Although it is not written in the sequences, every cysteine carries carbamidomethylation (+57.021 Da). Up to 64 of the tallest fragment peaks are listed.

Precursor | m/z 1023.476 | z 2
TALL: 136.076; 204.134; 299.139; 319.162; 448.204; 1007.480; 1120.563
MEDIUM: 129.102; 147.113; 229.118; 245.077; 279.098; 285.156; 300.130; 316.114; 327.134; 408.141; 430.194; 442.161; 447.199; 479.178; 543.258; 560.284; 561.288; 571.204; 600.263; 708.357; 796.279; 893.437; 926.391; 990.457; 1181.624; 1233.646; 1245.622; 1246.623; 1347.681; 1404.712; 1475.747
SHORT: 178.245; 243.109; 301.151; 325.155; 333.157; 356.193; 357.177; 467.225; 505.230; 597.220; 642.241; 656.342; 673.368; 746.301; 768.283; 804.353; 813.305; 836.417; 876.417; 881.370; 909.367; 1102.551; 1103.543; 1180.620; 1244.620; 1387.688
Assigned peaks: 147.113: y1 | 204.134: y2 | 319.162: y3 | 448.204: y4 | 561.288: y5 | 708.357: y6 | 836.417: y7 | 893.437: y8 | 1007.480: y9 | 1120.563: y10 | 1233.646: y11 | 1347.681: y12 | 1404.712: y13 | 1475.747: y14 | 327.134: b2 | 442.161: b3 | 571.204: b4 | 642.241: b5 | 813.305: b7 | 926.391: b8 | 129.102: y1-H2O | 301.151: y3-H2O | 430.194: y4-H2O | 876.417: y8-NH3 | 990.457: y9-NH3 | 1102.551: y10-H2O | 1103.543: y10-NH3 | 1387.688: y13-NH3 | 796.279: b7-NH3 | 909.367: b8-NH3 | 299.139: a2 | 243.109: int AGN | 245.077: int DE | 279.098: int YD | 285.156: int GNL | 300.130: int NGQ | 316.114: int DEA | 333.157: int GQF | 356.193: int AGNL | 408.141: int YDE | 447.199: int NGQF | 479.178: int YDEA | 505.230: int FIEN[+0.9840] | 136.076: imm. Y
Peptide: YYDEAGNLINGQFIEN[+0.9840]GK, 0.99
Modified residues: deamidation on N16; Explained intensity: 84%; Precursor neutral mass: 2044.937 Da; Residues the ladder does not order: none

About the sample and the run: The sample under study is from Prevotella intermedia ATCC 25611 = DSM 20706. Recorded for this sample: strain: ATCC 25611. Digestion of the proteins employed trypsin. The mass spectrometer used for acquisition was Orbitrap Fusion Lumos.